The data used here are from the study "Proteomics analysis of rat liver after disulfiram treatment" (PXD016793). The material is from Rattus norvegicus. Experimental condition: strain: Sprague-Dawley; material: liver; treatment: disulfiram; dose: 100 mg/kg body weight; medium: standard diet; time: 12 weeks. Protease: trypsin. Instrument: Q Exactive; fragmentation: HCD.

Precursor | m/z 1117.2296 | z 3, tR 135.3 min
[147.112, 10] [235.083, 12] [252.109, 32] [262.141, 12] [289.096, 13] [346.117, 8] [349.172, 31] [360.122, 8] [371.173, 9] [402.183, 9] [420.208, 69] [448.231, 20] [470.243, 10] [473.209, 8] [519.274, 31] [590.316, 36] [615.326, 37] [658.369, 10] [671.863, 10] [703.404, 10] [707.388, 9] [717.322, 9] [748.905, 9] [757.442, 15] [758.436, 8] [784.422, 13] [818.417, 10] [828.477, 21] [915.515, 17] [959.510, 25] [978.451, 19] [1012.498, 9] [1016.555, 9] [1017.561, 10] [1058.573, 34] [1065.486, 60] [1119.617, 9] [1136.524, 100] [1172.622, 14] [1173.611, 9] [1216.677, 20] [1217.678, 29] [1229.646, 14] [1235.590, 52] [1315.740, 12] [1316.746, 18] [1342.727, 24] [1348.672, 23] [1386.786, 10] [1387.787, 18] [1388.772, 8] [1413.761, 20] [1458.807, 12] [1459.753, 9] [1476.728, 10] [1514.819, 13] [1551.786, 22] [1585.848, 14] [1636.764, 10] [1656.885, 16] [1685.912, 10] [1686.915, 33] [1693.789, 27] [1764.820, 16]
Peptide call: NHPVPIVAMVNGLATAAGC(+57.02)QLVASC(+57.02)DIAVASDK
Confidence: 99%
Other candidates: -
Chemical formula: C142H237N41O46S3 | Calculated monoisotopic mass: 3348.6629 Da | Precursor mass error: +1.2 ppm | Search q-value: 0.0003 | Protein: Enoyl-CoA hydratase domain-containing protein 3, mitochondrial (Echdc3, Q3MIE0) | Residues whose order the peaks leave open: N1-H2, P3-V4, P5-I6
Marked peaks: y1 = 147.112; y2 = 262.141; y3 = 349.172; y4 = 420.208; y5 = 519.274; y6 = 590.316; y7 = 703.404; y8 = 818.417; y9 = 978.451; y10 = 1065.486; y11 = 1136.524; y12 = 1235.590; y13 = 1348.672; y14 = 1476.728; y15 = 1636.764; y16 = 1693.789; y17 = 1764.820; b2 = 252.109; b4 = 448.231; b6 = 658.369; b7 = 757.442; b8 = 828.477; b9 = 959.510; b10 = 1058.573; b11 = 1172.622; b12 = 1229.646; b12^2+ = 615.326; b13 = 1342.727; b13^2+ = 671.863; b14 = 1413.761; b14^2+ = 707.388; b15 = 1514.819; b16 = 1585.848; b17 = 1656.885; b2-NH3 = 235.083; b15-H2O^2+ = 748.905; b16-H2O^2+ = 784.422; int. C(+57.02)Q = 289.096; int. GC(+57.02)Q = 346.117; int. C(+57.02)QL = 402.183
Likely co-fragmented peptide: GIGNGFPMAAVVTTPEIASSLAK (2+), giving y9 = 915.515; y10 = 1016.555; y12 = 1216.677; y13 = 1315.740; y14 = 1386.786; y17 = 1685.912